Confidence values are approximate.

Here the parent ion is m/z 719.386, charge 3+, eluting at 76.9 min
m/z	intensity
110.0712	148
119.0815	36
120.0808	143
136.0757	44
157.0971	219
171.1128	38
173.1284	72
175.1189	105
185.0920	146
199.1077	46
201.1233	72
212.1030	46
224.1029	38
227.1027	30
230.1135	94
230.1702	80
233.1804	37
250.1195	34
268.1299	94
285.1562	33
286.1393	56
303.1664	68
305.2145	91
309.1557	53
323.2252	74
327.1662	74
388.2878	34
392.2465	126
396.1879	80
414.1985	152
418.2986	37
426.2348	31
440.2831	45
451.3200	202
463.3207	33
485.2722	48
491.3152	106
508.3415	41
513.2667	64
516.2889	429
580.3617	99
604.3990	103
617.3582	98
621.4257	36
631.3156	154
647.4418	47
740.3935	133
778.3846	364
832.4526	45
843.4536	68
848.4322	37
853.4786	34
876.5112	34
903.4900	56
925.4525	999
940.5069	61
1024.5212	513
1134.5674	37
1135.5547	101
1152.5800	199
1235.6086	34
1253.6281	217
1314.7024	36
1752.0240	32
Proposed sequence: SLVEASSSGVSVLSLC[+57.0215]EK[+304.2071] (0.90)
Mods: carbamidomethylation on C16 and a TMTpro tag on K18
Molecular formula: C85[13C]7H159N21[15N]2O33S
Monoisotopic mass: 2155.1367 Da
Matched intensity: 11%
Bond coverage: 6 of 17
Protein: Proliferation-associated protein 2G4 (Pa2g4, Q6AYD3)
Residues: 34-51
Order not fixed by the main ion series: S1-L2, V3-L13
Ions assigned: 173.1284 is a2, 201.1233 is b2, 305.2145 is whole tag, 451.3200 is y1, 580.3617 is y2, 740.3935 is y3, 853.4786 is y4, 940.5069 is y5

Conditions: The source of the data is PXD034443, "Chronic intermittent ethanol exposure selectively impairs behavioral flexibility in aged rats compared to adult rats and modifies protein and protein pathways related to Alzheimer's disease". Sampled organism(s): Rattus norvegicus. Digestion enzyme: trypsin. The spectra were recorded on Q Exactive HF.